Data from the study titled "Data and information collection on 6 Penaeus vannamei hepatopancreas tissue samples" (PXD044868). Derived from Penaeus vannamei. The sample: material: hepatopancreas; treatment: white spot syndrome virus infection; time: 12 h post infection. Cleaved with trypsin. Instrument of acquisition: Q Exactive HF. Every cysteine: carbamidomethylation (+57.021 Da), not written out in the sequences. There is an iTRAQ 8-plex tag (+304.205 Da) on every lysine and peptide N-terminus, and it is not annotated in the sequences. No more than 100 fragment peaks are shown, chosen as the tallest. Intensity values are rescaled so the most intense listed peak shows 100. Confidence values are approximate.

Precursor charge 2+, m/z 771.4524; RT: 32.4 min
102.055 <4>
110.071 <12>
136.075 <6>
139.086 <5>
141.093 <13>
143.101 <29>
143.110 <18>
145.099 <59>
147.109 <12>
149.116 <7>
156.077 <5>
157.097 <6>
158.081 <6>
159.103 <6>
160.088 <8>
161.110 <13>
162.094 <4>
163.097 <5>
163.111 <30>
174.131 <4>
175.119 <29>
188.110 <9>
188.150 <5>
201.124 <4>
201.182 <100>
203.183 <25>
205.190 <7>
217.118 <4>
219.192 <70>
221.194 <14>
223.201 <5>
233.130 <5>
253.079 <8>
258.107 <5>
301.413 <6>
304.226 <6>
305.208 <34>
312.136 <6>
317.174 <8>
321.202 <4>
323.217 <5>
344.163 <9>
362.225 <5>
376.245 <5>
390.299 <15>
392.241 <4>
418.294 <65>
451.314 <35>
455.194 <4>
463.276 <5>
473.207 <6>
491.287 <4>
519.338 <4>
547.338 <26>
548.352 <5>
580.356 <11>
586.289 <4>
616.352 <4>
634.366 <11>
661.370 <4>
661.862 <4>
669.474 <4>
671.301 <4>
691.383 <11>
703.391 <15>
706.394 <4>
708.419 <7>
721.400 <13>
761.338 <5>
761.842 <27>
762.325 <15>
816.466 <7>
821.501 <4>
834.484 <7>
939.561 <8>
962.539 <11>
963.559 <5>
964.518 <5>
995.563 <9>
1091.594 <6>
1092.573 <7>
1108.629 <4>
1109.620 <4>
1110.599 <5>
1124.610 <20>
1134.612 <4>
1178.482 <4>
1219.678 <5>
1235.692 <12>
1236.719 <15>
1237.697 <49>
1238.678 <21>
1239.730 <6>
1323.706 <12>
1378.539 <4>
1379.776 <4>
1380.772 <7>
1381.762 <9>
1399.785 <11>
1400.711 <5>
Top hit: IESSLQEK
How sure: very high, 99%
Modifications: only the fixed ones | Calculated monoisotopic mass: 1540.8922 Da | Error: -1.3 ppm | Matched intensity: 23% | Bonds covered: 7 of 7 | Protein match: Uncharacterized protein (C7M84_001368, A0A423TTX5) | Residues: 212-219 | Taxon: Penaeus vannamei | Residues whose order the peaks leave open: none
Peaks accounted for: 102.055: imm(E), 390.299: a1, 418.294: b1, 451.314: y1, 519.338: a2, 547.338: b2, 580.356: y2, 616.352: b3-H2O, 634.366: b3, 691.383: y3-NH3, 703.391: b4-H2O, 708.419: y3, 721.400: b4, 816.466: b5-H2O, 821.501: y4, 834.484: b5, 962.539: b6, 995.563: y6, 1091.594: b7, 1124.610: y7